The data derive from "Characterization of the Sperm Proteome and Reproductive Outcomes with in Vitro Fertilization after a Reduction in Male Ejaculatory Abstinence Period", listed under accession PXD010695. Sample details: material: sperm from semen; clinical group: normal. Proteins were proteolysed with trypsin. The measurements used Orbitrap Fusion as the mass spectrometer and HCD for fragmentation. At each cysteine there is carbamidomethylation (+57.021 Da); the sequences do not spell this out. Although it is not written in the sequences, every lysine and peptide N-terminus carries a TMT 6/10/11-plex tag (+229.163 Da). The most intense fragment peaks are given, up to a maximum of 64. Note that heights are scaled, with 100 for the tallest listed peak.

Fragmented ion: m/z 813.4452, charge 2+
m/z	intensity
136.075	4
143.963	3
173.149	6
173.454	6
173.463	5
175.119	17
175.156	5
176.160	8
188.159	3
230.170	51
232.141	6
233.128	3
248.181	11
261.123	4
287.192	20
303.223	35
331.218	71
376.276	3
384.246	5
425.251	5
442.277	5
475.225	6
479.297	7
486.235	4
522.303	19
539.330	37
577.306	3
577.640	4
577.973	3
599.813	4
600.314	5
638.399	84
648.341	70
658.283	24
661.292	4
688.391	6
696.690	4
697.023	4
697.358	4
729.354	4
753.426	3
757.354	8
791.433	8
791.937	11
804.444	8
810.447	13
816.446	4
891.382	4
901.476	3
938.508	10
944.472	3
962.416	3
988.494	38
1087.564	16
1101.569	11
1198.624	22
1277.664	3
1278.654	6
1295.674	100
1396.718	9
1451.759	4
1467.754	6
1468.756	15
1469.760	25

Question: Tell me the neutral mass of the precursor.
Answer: Result 1624.876 Da; calc: (m/z − 1.00728) × 2.

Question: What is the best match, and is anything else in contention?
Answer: TPPYQGDVPPGIR
Confidence in the match: 99%

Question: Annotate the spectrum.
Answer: 136.075 -> imm. Y | 175.119 -> y1 | 230.170 -> tag ion | 233.128 -> internal-PY-28 | 261.123 -> internal-PY | 303.223 -> a1 | 331.218 -> b1 | 425.251 -> y4-17 | 442.277 -> y4 | 486.235 -> internal-PPYQ | 522.303 -> y5-17 | 539.330 -> y5 | 599.813 -> y11^2 | 600.314 -> y11^2 13C | 638.399 -> y6 | 648.341 -> y12^2 | 658.283 -> internal-PPYQGD | 688.391 -> b4 | 753.426 -> y7 | 804.444 -> precursor-18^2 | 810.447 -> y8 | 816.446 -> b5 | 938.508 -> y9 | 988.494 -> b7 | 1087.564 -> b8 | 1101.569 -> y10 | 1198.624 -> y11 | 1277.664 -> y12-18 | 1278.654 -> y12-17 | 1295.674 -> y12